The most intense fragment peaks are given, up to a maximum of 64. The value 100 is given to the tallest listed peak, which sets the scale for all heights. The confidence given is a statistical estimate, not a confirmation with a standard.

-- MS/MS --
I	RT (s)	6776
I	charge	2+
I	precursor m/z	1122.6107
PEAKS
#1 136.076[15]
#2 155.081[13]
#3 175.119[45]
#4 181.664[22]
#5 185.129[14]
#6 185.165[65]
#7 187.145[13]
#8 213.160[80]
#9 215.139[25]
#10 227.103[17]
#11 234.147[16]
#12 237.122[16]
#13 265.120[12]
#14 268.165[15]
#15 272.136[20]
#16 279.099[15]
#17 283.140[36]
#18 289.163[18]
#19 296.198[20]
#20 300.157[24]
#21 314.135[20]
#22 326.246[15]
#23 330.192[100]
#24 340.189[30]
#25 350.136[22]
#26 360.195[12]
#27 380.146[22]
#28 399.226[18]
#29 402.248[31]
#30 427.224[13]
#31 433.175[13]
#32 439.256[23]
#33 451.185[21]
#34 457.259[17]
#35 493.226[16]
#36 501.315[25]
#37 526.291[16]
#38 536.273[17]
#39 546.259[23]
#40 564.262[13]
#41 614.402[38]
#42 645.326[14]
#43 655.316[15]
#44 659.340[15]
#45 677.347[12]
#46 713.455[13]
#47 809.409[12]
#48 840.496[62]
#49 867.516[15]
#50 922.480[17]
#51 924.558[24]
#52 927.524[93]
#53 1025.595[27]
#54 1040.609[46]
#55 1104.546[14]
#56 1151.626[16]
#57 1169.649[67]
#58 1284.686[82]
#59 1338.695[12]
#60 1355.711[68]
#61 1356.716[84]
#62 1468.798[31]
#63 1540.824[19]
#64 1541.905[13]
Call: LVLTYDALADEISPEIVINR 0.99
PTMs: none
Precursor error: +0.9 ppm
Explained intensity: 67%
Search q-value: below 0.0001
Protein: Chaperone MoxR1 (moxR1, Q79FN7)
Protein positions: 325-344
Precursor neutral mass: 2243.207 Da
Order taken from the database: L1-V2, T4-A7, P14-E15
Identified fragments: 175.119 (y1); 289.163 (y2); 402.248 (y3); 501.315 (y4); 614.402 (y5); 840.496 (y7); 927.524 (y8); 1040.609 (y9); 1169.649 (y10); 1284.686 (y11); 1355.711 (y12); 1468.798 (y13); 213.160 (b2); 326.246 (b3); 272.136 (y2-NH3); 1151.626 (y10-H2O); 1338.695 (y12-NH3); 185.165 (a2); 185.129 (int. AL); 187.145 (int. LT-CO); 215.139 (int. LT); 227.103 (int. PE); 237.122 (int. TY-CO); 265.120 (int. TY); 279.099 (int. YD); 300.157 (int. DAL); 314.135 (int. SPE); 340.189 (int. PEI); 350.136 (int. YDA); 380.146 (int. TYD); 439.256 (int. PEIV); 451.185 (int. TYDA); 136.076 (Imm-Y); 1356.716 (y12 isotope)

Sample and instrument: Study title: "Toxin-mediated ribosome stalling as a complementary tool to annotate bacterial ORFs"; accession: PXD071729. Source organism: Mycobacterium tuberculosis H37Rv. The protease used was trypsin. Spectra from Orbitrap Eclipse.